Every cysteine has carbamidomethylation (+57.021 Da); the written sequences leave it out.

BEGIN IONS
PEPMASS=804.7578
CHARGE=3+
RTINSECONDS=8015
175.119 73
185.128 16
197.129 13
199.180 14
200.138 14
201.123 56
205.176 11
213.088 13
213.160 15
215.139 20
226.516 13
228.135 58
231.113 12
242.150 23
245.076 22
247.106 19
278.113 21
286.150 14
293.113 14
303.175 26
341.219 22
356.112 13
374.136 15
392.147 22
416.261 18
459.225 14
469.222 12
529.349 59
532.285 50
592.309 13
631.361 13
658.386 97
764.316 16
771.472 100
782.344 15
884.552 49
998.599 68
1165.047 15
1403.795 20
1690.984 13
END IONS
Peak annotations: 175.119 y1, 303.175 y2, 416.261 y3, 529.349 y4, 658.386 y5, 771.472 y6, 884.552 y7, 998.599 y8, 1403.795 y11, 245.076 b2, 392.147 b3, 782.344 b6, 286.150 y2-NH3, 374.136 b3-H2O, 764.316 b6-H2O, 200.138 int. IN-CO, 228.135 int. IN, 242.150 int. IQ, 278.113 int. NY, 293.113 int. YE, 341.219 int. INL
Best candidate: EDFINYVQYEINLLELIQR, very strong, 99%
Elemental formula: C111H170N26O34
Precursor error: +5.9 ppm
Share of listed intensity explained: 69%
Cleavages seen: 12 of 18
Species: Homo sapiens
Measured neutral mass: 2411.252 Da
Order not fixed by the main ion series: E1-D2, I4-Y6, V7-Q8, Y9-I11

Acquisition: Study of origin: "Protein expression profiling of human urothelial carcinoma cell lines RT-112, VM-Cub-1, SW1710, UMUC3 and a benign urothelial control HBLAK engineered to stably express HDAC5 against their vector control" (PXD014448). organism=Homo sapiens. The study examines how stable lentiviral overexpression of HDAC5 changes the proteome of four urothelial carcinoma cell lines (RT112, VM-Cub-1, SW1710, UM-UC-3), each compared with its vector-only control. A benign immortalized urothelial cell line (HBLAK) with vector only was included as a non-cancerous reference. Sample details: strain: UM-UC-3; material: cultured cells; genotype: HDAC5 overexpression (lentiviral); health: urothelial carcinoma; medium: DMEM GlutaMAX with 10% fetal calf serum. Digestion was done with trypsin. The instrument was Q Exactive, and the fragmentation method was HCD.